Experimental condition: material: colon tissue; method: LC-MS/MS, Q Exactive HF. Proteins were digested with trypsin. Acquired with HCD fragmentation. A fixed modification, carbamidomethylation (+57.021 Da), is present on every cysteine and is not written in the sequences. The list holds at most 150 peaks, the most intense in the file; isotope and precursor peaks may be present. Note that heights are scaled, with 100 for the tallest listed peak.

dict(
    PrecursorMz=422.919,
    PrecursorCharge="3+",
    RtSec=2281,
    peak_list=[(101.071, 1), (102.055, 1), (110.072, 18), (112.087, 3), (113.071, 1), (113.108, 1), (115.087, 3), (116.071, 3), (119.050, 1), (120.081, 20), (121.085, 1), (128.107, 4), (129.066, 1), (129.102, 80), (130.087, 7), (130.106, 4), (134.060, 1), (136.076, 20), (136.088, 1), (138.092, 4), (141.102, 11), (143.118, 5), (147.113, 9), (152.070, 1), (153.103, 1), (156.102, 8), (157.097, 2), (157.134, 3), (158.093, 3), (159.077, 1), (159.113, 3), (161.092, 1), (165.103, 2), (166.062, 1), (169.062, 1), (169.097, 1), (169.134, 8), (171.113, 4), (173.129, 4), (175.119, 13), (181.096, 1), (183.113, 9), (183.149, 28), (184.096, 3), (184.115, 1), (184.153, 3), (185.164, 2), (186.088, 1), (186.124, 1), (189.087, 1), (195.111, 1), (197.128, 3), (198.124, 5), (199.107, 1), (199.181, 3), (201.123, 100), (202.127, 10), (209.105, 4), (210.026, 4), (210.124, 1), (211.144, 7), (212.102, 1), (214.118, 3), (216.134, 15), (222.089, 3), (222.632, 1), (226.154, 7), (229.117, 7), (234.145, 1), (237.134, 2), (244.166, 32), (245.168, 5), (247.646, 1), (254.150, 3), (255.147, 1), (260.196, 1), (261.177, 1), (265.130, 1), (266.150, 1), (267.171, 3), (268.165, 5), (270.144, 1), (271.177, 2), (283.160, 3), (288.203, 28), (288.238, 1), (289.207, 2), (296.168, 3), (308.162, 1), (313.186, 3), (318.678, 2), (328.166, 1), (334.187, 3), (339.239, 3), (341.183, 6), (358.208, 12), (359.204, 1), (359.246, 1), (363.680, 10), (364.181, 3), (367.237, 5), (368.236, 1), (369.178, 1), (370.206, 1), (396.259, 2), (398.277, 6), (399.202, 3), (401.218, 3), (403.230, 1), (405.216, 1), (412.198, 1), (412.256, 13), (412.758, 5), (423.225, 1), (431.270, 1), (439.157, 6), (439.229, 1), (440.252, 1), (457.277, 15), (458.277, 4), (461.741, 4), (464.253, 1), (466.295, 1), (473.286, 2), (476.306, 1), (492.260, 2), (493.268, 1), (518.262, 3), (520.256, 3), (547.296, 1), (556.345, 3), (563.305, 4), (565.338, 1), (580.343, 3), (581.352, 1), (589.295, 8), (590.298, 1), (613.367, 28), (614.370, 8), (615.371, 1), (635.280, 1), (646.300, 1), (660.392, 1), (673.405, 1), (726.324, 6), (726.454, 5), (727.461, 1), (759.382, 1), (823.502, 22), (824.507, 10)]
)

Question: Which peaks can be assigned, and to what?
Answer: 201.123 a2, 129.102 y1-H2O, 244.166 y2, 613.367 y6, 823.502 y8, 457.277 y4, 412.256 y8^2, 358.208 y3, 824.507 y8 iso1, 202.127 a2 iso1, 147.113 y1, 614.370 y6 iso1, 130.087 y1-NH3, 229.117 b2, 226.154 y2-H2O, 341.183 y3-NH3, 726.454 y7, 245.168 y2 iso1, 367.237 PIGV internal, 412.758 y8^2 iso1, 268.165 PIG internal, 458.277 y4 iso1, 130.106 y1-H2O iso1, 580.343 PIGVVN internal, 339.239 KPI internal, 313.186 SKP internal, 556.345 y5, 396.259 KPIG internal, 581.352 PIGVVN internal iso1, 727.461 y7 iso1, 440.252 y4-NH3, 615.371 y6 iso2, 476.306 y9^2, 370.206 GVVN internal

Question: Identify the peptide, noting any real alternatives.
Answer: DLSKPIGVVNPK
Chance of being right: 99%

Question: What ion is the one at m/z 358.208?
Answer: Peak at m/z 358.208, assigned y3: the last 3 residues (NPK), charge 1+.